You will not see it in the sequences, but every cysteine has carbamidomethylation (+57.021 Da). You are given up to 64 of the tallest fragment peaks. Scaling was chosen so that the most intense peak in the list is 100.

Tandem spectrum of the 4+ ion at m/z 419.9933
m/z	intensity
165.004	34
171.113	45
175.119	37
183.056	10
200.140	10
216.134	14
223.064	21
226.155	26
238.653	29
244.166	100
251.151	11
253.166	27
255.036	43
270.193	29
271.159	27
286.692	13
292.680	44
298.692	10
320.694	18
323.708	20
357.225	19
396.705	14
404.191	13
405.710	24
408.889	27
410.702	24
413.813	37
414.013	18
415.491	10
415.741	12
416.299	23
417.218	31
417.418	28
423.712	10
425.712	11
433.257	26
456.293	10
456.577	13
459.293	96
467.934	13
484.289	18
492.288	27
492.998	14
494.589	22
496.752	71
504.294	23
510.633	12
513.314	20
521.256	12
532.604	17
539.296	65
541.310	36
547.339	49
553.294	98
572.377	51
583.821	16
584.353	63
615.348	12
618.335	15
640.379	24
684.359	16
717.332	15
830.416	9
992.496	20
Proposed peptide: FKQRYPDGIISKPK (confidence 90%)
PTMs: none | Formula: C78H125N21O20 | Monoisotopic mass: 1675.9410 Da | Protein match: N(6)-adenosine-methyltransferase catalytic subunit METTL3 (METTL3, Q86U44) | Taxon: Homo sapiens | Observed mass: 1675.944 Da | Residues the ladder does not order: Q3-G8, S11-K12, P13-K14
Fragment ions: 244.166 [y2], 553.294 [b9^2], 459.293 [y4], 496.752 [b8^2], 572.377 [y5], 226.155 [y2-H2O], 992.496 [b8], 467.934 [y12^3], 286.692 [y5^2], 415.741 [precursor-NH3^4], 510.633 [y13^3], 415.491 [precursor-H2O^4]

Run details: Taxon: Homo sapiens. Recorded for this sample: run type: fraction series; strain: HEK293; material: isolated nuclei; treatment: cross-linked with Azide-A-DSBSO; dose: 4 mM; extract: DBCO-enriched cross-linked peptides. Digestion of the proteins employed trypsin. Instrument and fragmentation method: Orbitrap Exploris 480, HCD.